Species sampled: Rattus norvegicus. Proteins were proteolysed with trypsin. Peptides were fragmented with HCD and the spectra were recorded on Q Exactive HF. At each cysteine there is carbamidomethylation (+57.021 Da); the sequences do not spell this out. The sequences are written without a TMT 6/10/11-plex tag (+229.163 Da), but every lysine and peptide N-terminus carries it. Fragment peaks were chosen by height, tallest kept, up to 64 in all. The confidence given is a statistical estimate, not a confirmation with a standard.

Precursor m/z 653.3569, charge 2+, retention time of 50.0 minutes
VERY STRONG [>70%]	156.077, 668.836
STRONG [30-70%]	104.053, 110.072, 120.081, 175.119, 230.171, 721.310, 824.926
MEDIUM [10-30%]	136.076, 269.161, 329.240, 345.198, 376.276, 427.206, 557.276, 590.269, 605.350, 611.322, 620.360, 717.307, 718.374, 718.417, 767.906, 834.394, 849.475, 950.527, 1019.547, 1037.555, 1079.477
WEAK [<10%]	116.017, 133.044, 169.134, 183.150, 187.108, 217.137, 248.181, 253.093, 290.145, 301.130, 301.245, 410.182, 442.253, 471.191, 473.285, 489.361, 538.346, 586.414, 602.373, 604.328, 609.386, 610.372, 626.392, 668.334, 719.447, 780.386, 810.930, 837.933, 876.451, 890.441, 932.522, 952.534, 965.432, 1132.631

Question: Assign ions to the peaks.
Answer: 104.05 = Imm-M; 110.07 = Imm-H; 120.08 = Imm-F; 156.08 = y1; 230.17 = tag ion; 269.16 = y2; 301.25 = a1; 329.24 = b1; 605.35 = b3; 849.48 = b5; 950.53 = b6; 1019.55 = b7-H2O; 1037.56 = b7; 1132.63 = b8-H2O

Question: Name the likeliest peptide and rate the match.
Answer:
#1 VFELMTSLH | high, 99%

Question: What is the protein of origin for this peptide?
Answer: Proteasome activator complex subunit 1 (Psme1, Q63797), residues 156 to 164.

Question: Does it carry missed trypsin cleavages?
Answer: The peptide contains none.